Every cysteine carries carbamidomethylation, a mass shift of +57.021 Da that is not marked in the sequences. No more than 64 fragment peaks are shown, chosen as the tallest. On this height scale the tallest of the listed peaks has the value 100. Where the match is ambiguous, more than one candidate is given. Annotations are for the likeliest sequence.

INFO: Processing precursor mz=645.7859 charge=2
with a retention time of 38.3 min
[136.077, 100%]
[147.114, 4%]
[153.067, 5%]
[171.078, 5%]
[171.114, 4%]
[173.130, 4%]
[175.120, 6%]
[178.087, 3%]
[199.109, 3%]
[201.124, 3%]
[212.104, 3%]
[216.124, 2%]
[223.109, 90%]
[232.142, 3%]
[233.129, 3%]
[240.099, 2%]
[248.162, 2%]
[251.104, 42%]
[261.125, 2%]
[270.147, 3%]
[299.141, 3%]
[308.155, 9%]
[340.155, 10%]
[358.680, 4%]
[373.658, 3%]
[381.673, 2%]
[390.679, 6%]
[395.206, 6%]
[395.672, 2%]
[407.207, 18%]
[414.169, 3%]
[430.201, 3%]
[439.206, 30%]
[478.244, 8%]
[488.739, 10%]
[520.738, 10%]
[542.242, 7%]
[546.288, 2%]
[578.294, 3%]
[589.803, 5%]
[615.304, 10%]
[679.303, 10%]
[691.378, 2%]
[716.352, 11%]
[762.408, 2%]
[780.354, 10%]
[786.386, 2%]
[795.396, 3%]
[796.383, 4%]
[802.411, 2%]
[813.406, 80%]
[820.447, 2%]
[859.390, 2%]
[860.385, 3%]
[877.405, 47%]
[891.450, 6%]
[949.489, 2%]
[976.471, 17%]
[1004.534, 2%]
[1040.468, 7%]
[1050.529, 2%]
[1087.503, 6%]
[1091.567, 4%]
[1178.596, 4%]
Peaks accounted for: y1 at 175.120; y2 at 232.142; y3 at 395.206; y4 at 542.242; y5 at 679.303; y5^2 at 340.155; y6 at 780.354; y6^2 at 390.679; y7 at 877.405; y7^2 at 439.206; y8 at 1040.468; y8^2 at 520.738; b2 at 251.104; b3 at 414.169; y4-CH4SO at 478.244; y5-CH4SO at 615.304; y5-CH4SO^2 at 308.155; y6-CH4SO at 716.352; y6-CH4SO^2 at 358.680; y6-H2O^2 at 381.673; y7-CH4SO at 813.406; y7-H2O at 859.390; y7-NH3 at 860.385; y7-CH4SO^2 at 407.207; y7-H2O^2 at 430.201; y8-CH4SO at 976.471; y8-CH4SO^2 at 488.739; a2 at 223.109; internal-PT-CO at 171.114; internal-PT at 199.109; internal-YP-CO at 233.129; internal-YP at 261.125; imm Y at 136.077
Candidate: SYYPTHM[Oxidation]YGR (99%)
Molecular formula: C58H79N15O17S
Precursor error: +5.7 ppm
Bonds covered: 8 of 9

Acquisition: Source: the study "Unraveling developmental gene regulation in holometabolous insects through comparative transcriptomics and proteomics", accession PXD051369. This one is from Bombyx mori. Sample conditions: material: whole animal; time: egg, freshly laid (white); stage: egg. The peptides come from proteins digested with trypsin. The peptide ions were fragmented by HCD; the mass spectrometer was Orbitrap Exploris 480.